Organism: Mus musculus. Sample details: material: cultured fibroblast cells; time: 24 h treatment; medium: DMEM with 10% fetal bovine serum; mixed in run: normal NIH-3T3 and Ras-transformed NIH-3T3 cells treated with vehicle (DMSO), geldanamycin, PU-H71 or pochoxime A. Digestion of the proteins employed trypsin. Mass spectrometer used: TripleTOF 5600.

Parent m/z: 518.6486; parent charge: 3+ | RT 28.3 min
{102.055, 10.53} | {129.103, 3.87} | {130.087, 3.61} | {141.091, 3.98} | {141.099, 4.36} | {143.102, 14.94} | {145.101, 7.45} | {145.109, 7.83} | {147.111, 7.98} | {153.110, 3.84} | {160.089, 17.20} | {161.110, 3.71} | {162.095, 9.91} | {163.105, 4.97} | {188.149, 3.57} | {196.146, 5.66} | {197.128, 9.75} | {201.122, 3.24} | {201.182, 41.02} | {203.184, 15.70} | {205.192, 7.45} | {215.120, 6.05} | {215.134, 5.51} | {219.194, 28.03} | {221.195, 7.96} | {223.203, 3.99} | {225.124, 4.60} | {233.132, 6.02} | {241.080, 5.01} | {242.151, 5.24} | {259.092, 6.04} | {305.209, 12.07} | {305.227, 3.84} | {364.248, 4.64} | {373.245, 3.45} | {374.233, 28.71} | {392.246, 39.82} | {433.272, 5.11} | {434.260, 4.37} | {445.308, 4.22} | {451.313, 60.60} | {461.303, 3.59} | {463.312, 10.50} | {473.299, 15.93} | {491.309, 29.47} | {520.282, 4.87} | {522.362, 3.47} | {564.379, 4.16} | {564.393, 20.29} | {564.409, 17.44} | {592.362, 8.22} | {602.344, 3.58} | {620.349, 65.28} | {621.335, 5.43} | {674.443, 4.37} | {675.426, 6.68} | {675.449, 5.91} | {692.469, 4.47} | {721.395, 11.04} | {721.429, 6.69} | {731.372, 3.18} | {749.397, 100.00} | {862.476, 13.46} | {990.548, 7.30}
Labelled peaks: 451.313 [y(1)]; 564.409 [y(2)]; 692.469 [y(3)]; 392.246 [b(1)]; 491.309 [b(2)]; 620.349 [b(3)]; 749.397 [b(4)]; 862.476 [b(5)]; 990.548 [b(6)]; 675.426 [y(3)-NH3]; 473.299 [b(2)-H2O]; 602.344 [b(3)-H2O]; 364.248 [a(1)]; 463.312 [a(2)]; 592.362 [a(3)]; 241.080 [internal-EE-H2O]; 242.151 [internal-LQ]; 259.092 [internal-EE]; 102.055 [imm(E)]
Putative peptide: (itraq8)-SVEELQLK(itraq8)
Confidence: 0.99
Modifications: an iTRAQ 8-plex tag on the N-terminus and an iTRAQ 8-plex tag on K8 | Chemical formula: C55[13C]14H120N16[15N]2O21 | Mass error: -3.0 ppm | Bond coverage: 7 of 7 | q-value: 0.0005 | Protein: CAP-Gly domain-containing linker protein 1 (Clip1, Q922J3) | Residues: 910-917 | Species: Mus musculus | Neutral mass: 1552.924 Da | Order taken from the database: none